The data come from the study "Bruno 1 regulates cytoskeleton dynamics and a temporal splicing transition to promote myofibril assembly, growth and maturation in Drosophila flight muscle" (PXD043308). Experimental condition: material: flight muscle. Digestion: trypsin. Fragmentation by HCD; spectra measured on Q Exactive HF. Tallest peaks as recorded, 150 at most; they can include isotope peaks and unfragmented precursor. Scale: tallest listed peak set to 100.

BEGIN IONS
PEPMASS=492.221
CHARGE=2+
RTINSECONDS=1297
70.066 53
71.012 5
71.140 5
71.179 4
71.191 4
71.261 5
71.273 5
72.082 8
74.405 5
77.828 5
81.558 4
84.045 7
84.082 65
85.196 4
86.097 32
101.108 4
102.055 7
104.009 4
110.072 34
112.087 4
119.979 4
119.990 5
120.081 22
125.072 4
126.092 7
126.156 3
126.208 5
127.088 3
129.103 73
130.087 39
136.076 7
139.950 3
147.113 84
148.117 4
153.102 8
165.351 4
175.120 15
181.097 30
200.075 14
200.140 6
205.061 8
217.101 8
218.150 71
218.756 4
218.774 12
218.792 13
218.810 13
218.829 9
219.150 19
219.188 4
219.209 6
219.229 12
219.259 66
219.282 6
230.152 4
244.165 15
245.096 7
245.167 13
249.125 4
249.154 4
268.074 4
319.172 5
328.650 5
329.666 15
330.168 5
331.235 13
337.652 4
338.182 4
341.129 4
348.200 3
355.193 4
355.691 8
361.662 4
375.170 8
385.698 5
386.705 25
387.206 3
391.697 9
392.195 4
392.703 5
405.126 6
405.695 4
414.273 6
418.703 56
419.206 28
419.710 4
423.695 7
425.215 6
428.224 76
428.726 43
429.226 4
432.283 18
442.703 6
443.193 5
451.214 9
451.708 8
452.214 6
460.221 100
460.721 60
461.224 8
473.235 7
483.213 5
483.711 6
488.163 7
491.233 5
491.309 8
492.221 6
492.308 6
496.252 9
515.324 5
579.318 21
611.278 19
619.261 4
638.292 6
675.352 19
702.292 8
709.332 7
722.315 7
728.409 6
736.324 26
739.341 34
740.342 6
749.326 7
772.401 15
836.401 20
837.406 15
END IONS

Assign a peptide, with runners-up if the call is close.
1. M[+15.9949]PC[+57.0215]M[+15.9949]TIAK	99%

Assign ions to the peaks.
70.07: imm(P), 84.08: imm(K-NH3), 86.10: imm(L/I), 101.11: imm(K), 129.10: y1-H2O, 130.09: y1-NH3, 147.11: y1, 148.12: y1 iso1, 181.10: b2-CH4SO, 200.14: y2-H2O, 217.10: a2, 218.15: y2, 245.10: b2, 331.24: y3, 341.13: b3-CH4SO, 361.66: y6-NH3(2+), 386.71: y7-CH4SO(2+), 387.21: y7-CH4SO(2+) iso1, 405.13: b3, 414.27: y4-H2O, 418.70: y7(2+), 419.21: y7(2+) iso1, 419.71: y7(2+) iso2, 432.28: y4, 460.22: p-CH4SO(2+), 460.72: p-CH4SO(2+) iso1, 461.22: p-CH4SO(2+) iso2, 483.21: p-H2O(2+), 483.71: p-NH3(2+), 488.16: b4-CH4SO, 492.22: p(2+), 579.32: y5, 619.26: int. PC[+57.0215]M[+15.9949]TI, 675.35: y6-CH4SO, 702.29: b6-CH4SO, 722.32: y6-NH3, 739.34: y6, 740.34: y6 iso1, 772.40: y7-CH4SO, 836.40: y7, 837.41: y7 iso1

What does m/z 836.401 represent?
Peak at m/z 836.401, assigned y7: the last 7 residues (PCMTIAK), charge 1+.

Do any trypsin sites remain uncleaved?
No site was missed.